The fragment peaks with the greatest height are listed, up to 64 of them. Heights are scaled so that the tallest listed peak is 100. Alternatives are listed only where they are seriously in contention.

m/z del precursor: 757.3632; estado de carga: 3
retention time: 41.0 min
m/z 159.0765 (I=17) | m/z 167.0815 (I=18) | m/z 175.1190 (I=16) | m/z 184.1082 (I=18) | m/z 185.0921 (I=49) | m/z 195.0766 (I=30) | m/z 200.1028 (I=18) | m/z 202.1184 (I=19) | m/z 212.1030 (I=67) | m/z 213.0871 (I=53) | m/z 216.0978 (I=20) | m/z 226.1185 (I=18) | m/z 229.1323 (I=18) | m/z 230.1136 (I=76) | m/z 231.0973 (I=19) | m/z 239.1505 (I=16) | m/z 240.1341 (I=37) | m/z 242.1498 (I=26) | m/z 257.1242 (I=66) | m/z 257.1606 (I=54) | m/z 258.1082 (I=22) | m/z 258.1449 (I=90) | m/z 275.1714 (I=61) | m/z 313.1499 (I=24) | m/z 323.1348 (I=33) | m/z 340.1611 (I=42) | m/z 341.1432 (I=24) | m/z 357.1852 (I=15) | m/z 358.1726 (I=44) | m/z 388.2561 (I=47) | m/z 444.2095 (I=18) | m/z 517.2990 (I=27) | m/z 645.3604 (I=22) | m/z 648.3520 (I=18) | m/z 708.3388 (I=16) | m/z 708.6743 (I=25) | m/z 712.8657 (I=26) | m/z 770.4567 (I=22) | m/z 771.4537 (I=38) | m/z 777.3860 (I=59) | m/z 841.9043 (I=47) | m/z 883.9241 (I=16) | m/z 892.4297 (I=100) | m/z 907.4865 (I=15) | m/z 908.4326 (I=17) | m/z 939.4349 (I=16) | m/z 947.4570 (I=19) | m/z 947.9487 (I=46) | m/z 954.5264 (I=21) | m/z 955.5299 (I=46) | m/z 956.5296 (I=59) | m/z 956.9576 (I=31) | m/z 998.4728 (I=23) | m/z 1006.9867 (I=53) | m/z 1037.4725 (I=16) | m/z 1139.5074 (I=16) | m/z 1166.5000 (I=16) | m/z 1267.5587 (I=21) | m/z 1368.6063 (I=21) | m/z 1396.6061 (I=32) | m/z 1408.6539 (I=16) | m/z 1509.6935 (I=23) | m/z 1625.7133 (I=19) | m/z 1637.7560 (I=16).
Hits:
  GAQTQTEEEMTRYVQELQK via the M+1 peak (90%)
Molecular formula: C94H153N27O36S
Share of listed intensity explained: 60%
Bonds covered: 12 of 18
Protein: Follistatin-related protein 1 (FSTL1, Q12841)
Observed mass: 2269.068 Da (M+1 peak)
Order not shown by the fragments: G1-Q3, M10-R12, Y13-V14, Q18-K19
Fragment assignments: [(200.1028, "internal-AQ"), (202.1184, "internal-QT-28"), (212.1030, "internal-QT-18"), (213.0871, "internal-TE-18"), (229.1323, "a3"), (230.1136, "internal-QT"), (231.0973, "internal-TE"), (242.1498, "internal-LQ"), (257.1242, "b3"), (257.1606, "y2-18"), (258.1082, "internal-QE"), (258.1449, "y2-17"), (275.1714, "y2"), (340.1611, "b4-18"), (341.1432, "b4-17"), (358.1726, "b4"), (388.2561, "y3"), (517.2990, "y4"), (645.3604, "y5"), (648.3520, "y10^2"), (712.8657, "y11^2"), (777.3860, "y12^2"), (841.9043, "y13^2"), (883.9241, "y14-17^2"), (892.4297, "y14^2"), (907.4865, "y7"), (947.4570, "y15-18^2"), (947.9487, "y15-17^2"), (998.4728, "y16-17^2"), (1006.9867, "y16^2")]

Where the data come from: In terms of species, the sample is from Homo sapiens. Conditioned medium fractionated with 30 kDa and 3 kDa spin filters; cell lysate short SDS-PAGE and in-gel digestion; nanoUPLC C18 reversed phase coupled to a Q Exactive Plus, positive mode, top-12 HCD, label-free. Sample conditions: strain: primary adipose-derived stem cells; medium: StemPro E8 serum- and albumin-free medium; time: 24 h preconditioning; method: nanoUPLC C18 reversed phase, Q Exactive Plus, positive mode, label-free. The peptides result from digestion with trypsin. Fragment ions were generated by HCD.